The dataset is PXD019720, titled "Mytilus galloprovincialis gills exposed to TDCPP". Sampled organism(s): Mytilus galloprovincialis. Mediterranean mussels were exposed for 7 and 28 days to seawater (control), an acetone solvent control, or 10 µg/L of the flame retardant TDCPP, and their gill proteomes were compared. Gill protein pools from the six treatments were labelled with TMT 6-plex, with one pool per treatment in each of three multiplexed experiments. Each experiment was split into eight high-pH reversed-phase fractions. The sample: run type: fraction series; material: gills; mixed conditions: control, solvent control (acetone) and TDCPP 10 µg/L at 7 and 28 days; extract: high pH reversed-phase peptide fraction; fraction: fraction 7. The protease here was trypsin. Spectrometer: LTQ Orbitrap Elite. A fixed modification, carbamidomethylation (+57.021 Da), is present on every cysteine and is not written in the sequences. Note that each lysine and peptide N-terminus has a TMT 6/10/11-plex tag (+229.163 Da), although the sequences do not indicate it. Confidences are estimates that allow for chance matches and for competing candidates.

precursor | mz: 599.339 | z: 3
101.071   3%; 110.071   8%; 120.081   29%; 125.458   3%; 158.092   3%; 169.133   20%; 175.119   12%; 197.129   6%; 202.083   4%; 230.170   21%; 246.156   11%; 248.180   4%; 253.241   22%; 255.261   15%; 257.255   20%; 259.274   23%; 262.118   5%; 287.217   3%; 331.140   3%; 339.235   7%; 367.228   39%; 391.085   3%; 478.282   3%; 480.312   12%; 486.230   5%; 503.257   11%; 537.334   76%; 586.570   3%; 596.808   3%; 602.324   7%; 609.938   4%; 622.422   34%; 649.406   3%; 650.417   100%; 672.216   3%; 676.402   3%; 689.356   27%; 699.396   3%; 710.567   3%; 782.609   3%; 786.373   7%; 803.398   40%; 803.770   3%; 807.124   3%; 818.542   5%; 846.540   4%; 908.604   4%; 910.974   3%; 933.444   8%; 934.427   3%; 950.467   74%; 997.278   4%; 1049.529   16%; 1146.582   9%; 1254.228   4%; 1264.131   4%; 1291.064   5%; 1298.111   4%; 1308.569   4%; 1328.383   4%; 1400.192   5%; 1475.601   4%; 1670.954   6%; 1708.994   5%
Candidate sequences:
1. HLGLPVFNSVQEAR: 99%
Modified residues: only the fixed ones | Molecular formula: C78[13C]4H131N22[15N]O22 | Calculated mass: 1794.9944 Da | Cleavages seen: 12 of 13 | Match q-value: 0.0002 | Species: Mytilus galloprovincialis
Fragment assignments: 175.119: y1; 246.156: y2; 503.257: y4; 602.324: y5; 689.356: y6; 803.398: y7; 950.467: y8; 1049.529: y9; 1146.582: y10; 367.228: b1; 480.312: b2; 537.334: b3; 650.417: b4; 846.540: b6; 158.092: y1-NH3; 486.230: y4-NH3; 786.373: y7-NH3; 933.444: y8-NH3; 339.235: a1; 622.422: a4; 818.542: a6; 169.133: internal-PV-CO; 197.129: internal-PV; 202.083: internal-NS; 262.118: internal-FN; 101.071: imm. Q; 110.071: imm. H; 120.081: imm. F; 230.170: whole tag